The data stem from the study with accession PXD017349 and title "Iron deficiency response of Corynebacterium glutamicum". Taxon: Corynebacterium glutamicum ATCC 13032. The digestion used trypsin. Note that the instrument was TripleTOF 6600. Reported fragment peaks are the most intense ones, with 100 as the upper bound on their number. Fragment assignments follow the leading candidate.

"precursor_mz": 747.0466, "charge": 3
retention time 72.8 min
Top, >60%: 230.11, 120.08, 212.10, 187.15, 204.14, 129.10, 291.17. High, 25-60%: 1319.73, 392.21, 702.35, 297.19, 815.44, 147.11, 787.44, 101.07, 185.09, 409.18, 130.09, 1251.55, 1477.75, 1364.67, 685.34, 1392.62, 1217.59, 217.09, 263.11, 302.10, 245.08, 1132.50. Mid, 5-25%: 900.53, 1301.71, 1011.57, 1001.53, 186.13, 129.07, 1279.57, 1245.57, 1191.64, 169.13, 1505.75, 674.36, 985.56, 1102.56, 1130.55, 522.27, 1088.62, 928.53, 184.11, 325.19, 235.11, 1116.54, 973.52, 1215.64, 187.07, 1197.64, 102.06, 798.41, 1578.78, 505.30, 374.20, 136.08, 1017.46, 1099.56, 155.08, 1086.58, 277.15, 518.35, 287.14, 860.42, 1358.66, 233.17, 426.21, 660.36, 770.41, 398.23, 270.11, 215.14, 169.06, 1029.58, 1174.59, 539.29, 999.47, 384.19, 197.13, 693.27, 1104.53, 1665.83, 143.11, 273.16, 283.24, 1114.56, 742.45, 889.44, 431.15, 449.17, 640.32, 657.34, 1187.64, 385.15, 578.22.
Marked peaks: a2 101.07; imm F 120.08; b2 129.07; y1-H2O 129.10; y1-NH3 130.09; imm Y 136.08; y1 147.11; y2-H2O 186.13; y2 204.14; b3-H2O 212.10; b3 230.11; int(PGD) 270.11; y3-H2O 273.16; y3 291.17; b4-H2O 325.19; y4-H2O 374.20; y4 392.21; int(FDEG) 449.17; y5 505.30; int(PGDRL) 539.29; y12++ 660.36; int(PGDRLY) 702.35; b10 1017.46; y12-H2O 1301.71; y12 1319.73
Call: GATIFDEGEPGDRLYIITSGK (confidence 0.90)
Modified residues: none | Elemental formula: C99H155N25O34 | Calculated mass: 2238.1168 Da | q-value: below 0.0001 | From protein: CRP-like cAMP-activated global transcriptional regulator (glxR, Q79VI7) | Position in protein: 37-57 | Taxon: Corynebacterium glutamicum | Measured neutral mass: 2238.118 Da | Order taken from the database: G1-A2, I4-E9, G11-I16